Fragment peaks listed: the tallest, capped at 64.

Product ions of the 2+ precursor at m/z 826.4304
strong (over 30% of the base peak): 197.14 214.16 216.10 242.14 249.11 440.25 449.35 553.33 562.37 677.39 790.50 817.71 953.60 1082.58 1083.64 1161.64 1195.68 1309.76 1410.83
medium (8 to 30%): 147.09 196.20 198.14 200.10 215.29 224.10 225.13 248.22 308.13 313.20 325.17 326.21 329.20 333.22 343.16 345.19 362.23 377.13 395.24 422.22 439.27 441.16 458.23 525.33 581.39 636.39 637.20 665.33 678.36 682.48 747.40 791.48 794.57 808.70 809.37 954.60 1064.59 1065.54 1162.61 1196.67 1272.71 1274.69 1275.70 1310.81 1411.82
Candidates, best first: {"QLTNLEYLDLSNTK": 0.99}
PTMs: none
Error: -0.1 ppm
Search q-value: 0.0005
Source protein: Chitinase II (Ccel_2893, B8I887)
Interpreted peaks: 147.09: y1+, 214.16: a2+, 242.14: b2+, 248.22: y2+, 325.17: b3-H2O+, 326.21: b3-NH3+, 343.16: b3+, 345.19: y3-NH3+, 362.23: y3+, 439.27: b4-H2O+, 440.25: b4-NH3+, 449.35: y4+, 553.33: b5-NH3+, 562.37: y5+, 677.39: y6+, 678.36: y6+ iso1, 682.48: b6-NH3+, 790.50: y7+, 791.48: y7+ iso1, 817.71: prec-H2O++, 953.60: y8+, 954.60: y8+ iso1, 1064.59: y9-H2O+, 1082.58: y9+, 1083.64: y9+ iso1, 1195.68: y10+, 1196.67: y10+ iso1, 1272.71: b11-H2O+, 1309.76: y11+, 1310.81: y11+ iso1, 1410.83: y12+, 1411.82: y12+ iso1

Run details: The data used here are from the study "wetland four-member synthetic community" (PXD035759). Recorded for this sample: organism: Ruminiclostridium cellulolyticum + Desulfovibrio vulgaris + Methanospirillum hungatei + Methanosaeta concilii; strain: H10 + Hildenborough + JF-1 + GP6; material: cells (quad-culture cell pellet); medium: modified VM medium with 10 g/L cellulose. Proteolytic enzyme: trypsin. MS/MS on LTQ Orbitrap Elite, fragmentation by HCD. The fragment scans are low resolution (about ±0.5 m/z).